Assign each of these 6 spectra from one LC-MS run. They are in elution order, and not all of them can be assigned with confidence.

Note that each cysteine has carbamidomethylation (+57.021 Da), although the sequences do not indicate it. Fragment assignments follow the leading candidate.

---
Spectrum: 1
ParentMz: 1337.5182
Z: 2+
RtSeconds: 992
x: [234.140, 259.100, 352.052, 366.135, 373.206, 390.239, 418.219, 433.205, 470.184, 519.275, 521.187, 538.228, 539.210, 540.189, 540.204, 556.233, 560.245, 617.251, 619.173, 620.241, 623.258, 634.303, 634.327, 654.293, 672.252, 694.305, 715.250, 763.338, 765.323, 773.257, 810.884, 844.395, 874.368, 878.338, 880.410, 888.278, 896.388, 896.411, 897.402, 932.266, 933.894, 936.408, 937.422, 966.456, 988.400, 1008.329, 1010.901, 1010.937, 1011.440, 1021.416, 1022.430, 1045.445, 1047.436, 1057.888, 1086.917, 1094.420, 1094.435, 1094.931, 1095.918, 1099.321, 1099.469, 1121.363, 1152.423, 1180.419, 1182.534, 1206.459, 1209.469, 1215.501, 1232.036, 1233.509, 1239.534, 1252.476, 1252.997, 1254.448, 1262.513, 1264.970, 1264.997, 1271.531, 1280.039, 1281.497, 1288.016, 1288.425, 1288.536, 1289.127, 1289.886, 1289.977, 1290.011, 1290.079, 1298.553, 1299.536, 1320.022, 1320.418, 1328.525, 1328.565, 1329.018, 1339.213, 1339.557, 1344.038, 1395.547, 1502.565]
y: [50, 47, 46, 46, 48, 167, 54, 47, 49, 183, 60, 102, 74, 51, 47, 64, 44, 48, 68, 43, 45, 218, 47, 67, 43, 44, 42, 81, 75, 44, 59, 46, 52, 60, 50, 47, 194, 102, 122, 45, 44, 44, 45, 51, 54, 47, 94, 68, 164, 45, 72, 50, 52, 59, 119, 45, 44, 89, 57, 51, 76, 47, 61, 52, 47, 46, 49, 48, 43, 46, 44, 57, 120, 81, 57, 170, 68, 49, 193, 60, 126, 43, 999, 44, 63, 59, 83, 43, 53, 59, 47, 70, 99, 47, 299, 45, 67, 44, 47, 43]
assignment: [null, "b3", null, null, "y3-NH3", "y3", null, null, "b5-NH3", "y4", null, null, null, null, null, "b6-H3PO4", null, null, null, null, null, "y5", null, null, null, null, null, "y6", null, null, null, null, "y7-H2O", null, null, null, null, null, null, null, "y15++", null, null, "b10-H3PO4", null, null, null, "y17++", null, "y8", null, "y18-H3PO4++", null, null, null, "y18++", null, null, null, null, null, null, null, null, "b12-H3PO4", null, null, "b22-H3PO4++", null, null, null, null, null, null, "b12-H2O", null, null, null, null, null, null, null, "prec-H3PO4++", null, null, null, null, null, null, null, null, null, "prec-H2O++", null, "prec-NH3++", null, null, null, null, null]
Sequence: NGSLDS(+79.97)PGKQDTEEDEEEDEKDK (strong)

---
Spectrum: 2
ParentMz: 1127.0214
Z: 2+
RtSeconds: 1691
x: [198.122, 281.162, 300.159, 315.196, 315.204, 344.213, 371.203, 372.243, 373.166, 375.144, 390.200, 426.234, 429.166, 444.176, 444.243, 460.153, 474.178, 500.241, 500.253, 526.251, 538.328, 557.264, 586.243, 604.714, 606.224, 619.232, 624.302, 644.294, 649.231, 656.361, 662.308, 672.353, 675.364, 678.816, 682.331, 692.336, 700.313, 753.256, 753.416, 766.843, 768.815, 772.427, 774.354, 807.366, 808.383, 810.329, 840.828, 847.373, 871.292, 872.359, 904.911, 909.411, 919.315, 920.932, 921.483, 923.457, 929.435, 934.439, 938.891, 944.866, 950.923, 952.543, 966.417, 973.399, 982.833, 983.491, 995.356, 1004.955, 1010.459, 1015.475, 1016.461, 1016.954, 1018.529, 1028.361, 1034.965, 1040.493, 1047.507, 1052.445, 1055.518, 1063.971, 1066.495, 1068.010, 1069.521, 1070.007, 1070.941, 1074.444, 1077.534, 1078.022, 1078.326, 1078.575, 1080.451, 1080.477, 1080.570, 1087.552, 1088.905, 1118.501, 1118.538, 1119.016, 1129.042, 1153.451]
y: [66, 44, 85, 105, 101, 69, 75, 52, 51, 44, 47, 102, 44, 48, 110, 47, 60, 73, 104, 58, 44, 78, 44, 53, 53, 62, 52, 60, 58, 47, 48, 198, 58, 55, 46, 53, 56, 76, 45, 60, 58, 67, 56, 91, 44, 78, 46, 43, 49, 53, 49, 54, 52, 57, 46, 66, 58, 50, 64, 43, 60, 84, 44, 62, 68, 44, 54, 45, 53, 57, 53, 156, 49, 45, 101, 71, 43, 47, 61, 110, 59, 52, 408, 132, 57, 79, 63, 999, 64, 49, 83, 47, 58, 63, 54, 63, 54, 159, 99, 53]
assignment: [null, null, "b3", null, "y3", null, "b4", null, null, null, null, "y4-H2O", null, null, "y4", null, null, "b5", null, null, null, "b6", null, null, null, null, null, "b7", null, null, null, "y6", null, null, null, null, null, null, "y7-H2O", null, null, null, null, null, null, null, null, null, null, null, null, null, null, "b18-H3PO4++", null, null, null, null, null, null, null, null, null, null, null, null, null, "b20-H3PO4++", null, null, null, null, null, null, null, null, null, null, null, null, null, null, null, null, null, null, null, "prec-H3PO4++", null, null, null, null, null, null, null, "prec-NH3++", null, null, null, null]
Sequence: KGNAEGSS(+79.97)DEEGKLVIDEPAK (moderate); alternatively KGNAEGS(+79.97)SDEEGKLVIDEPAK (very weak)
The fragments leave the site open.

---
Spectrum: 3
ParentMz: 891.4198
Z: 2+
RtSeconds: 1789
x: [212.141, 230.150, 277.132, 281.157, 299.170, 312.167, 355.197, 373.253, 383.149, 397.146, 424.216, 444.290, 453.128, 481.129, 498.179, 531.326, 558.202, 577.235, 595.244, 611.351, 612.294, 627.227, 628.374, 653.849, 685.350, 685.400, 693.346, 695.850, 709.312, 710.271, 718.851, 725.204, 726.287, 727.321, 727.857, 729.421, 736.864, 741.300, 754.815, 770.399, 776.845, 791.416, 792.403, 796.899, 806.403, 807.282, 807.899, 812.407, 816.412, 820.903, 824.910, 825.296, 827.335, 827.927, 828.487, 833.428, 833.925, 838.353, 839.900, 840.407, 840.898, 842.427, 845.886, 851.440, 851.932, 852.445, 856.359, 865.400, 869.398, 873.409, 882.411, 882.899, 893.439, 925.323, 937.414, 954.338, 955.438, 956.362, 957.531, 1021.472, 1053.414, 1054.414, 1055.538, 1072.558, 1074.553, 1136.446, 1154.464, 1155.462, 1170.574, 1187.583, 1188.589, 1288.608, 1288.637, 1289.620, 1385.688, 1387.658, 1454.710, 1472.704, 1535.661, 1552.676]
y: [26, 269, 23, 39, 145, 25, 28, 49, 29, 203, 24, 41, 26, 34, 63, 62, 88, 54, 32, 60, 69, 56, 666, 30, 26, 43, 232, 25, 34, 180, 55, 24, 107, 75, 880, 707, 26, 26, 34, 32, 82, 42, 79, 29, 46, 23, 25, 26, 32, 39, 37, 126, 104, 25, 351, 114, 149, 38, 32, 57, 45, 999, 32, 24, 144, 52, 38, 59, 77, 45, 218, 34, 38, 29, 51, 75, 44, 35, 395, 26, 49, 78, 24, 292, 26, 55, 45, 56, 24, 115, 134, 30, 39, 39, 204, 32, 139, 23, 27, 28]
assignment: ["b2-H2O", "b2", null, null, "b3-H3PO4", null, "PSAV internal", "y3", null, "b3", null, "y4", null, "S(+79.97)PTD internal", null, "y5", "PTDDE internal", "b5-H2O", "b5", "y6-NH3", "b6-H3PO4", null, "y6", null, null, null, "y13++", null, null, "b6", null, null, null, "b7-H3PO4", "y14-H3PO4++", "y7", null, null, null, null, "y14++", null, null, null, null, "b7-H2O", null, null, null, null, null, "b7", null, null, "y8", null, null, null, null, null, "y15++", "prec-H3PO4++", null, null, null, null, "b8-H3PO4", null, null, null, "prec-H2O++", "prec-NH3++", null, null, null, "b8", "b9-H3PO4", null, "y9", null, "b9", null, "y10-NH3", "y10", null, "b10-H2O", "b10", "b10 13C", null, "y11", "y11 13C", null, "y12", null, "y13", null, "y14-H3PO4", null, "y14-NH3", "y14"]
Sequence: TKS(+79.97)PTDDEVTPSAVVR (very strong)

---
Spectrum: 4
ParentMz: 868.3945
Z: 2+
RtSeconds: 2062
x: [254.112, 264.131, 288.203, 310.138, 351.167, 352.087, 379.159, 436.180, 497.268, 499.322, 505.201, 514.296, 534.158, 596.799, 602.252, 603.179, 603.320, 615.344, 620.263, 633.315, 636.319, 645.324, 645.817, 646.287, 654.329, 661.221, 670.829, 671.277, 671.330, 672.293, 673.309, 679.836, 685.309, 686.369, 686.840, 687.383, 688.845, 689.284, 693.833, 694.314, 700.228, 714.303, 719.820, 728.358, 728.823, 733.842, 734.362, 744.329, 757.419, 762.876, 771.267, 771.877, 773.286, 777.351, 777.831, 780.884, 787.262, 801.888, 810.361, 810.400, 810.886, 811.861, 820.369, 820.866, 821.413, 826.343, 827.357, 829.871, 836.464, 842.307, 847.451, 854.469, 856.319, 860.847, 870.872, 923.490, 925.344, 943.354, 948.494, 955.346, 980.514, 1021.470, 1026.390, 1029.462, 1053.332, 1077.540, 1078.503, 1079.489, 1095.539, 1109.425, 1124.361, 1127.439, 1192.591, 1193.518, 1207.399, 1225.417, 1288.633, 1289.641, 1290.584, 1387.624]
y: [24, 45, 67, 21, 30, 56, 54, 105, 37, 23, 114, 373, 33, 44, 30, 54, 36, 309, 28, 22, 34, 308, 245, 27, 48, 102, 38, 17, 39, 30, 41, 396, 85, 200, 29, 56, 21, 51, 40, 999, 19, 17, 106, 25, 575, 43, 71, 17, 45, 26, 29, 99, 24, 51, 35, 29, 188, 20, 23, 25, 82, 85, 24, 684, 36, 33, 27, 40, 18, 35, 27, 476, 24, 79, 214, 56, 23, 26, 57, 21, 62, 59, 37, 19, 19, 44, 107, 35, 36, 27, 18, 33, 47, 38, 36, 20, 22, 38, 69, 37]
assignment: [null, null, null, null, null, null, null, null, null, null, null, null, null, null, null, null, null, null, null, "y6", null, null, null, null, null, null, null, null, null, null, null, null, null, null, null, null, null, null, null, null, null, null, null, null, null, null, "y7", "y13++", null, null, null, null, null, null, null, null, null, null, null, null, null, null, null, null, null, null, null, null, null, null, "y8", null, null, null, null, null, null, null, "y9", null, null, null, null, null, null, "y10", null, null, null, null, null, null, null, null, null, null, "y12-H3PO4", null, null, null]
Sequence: TFTT(+79.97)QETITNAETAK (moderate); alternatively TFT(+79.97)TQETITNAETAK (very weak)
The fragments leave the site open.

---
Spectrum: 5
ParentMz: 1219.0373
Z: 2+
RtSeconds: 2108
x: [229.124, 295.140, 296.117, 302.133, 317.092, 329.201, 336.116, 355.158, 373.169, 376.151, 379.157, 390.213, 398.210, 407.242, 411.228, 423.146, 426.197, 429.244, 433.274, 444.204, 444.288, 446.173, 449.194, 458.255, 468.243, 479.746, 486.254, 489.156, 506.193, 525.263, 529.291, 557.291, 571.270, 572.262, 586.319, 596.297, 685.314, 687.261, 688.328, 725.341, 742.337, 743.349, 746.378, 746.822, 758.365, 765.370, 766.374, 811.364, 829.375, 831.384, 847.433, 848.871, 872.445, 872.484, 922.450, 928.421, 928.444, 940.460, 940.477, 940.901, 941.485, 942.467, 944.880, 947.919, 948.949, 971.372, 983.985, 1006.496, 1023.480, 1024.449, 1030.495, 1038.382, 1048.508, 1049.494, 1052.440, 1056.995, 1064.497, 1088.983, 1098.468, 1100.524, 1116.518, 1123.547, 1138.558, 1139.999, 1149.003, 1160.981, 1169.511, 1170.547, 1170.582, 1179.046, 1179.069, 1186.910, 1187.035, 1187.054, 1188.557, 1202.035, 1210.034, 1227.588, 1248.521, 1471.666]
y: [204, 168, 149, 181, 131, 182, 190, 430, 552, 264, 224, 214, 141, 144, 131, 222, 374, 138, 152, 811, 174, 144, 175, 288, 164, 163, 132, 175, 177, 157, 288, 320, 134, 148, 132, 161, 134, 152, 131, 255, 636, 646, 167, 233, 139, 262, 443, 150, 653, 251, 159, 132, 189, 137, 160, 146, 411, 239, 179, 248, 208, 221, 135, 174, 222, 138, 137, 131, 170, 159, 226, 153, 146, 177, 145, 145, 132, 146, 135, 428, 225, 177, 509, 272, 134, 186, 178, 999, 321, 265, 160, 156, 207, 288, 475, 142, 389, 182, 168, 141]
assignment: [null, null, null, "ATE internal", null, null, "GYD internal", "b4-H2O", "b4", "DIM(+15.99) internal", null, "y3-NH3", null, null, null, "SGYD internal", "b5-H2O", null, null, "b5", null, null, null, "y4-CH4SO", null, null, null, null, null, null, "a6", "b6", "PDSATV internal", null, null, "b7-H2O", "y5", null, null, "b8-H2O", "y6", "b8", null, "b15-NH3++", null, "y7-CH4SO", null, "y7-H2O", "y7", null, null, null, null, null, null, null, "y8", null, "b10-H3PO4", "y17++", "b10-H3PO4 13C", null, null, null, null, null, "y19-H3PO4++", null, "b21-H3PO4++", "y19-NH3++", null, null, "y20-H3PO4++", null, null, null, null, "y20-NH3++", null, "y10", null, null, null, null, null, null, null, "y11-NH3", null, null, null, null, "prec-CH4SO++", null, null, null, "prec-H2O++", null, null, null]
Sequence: AATEALGEKS(+79.97)PDSATVSGYDIM(+15.99)K (moderate); alternatively AATEALGEKSPDS(+79.97)ATVSGYDIM(+15.99)K (very weak)
The fragments leave the site open.

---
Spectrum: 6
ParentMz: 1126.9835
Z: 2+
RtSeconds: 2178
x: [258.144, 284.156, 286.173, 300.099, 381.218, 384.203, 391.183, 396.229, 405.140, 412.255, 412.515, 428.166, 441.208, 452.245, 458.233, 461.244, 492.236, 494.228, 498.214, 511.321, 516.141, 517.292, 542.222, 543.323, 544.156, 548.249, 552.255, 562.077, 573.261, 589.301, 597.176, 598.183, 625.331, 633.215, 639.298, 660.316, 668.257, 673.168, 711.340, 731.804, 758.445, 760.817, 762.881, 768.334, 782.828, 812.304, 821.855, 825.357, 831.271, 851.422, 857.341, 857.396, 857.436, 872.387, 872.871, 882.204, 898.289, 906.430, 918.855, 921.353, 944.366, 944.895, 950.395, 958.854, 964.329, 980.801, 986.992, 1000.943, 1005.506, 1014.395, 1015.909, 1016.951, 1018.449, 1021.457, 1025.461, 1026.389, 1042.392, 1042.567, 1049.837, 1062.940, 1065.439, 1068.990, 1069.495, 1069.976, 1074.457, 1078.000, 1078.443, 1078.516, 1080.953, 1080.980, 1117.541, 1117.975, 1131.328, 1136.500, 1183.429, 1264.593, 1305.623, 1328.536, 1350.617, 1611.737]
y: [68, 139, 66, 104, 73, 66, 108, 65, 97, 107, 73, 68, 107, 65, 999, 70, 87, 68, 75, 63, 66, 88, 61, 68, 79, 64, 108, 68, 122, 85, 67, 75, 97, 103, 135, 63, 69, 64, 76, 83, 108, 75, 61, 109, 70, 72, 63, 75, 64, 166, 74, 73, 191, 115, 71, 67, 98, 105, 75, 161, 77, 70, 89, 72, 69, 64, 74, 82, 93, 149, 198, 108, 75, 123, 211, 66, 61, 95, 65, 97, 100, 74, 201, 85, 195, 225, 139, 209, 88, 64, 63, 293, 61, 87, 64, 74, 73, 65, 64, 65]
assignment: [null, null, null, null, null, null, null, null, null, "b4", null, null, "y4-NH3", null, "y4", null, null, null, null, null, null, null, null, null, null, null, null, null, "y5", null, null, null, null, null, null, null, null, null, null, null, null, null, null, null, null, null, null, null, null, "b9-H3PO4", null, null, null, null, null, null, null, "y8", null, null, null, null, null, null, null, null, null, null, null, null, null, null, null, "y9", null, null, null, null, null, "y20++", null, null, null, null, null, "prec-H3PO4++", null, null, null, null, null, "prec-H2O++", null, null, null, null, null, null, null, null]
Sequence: KPSVPDSAS(+79.97)PADDSFVDPGER (moderate); alternatively KPSVPDS(+79.97)ASPADDSFVDPGER (very weak)
The fragments leave the site open.

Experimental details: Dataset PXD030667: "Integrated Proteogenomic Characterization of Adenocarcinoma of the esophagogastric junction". Sample source (organism): Homo sapiens. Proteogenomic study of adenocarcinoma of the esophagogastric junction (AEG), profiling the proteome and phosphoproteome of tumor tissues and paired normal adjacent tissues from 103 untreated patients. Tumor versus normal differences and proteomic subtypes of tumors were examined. Proteins were subjected to digestion with trypsin. Instrument = autoflex.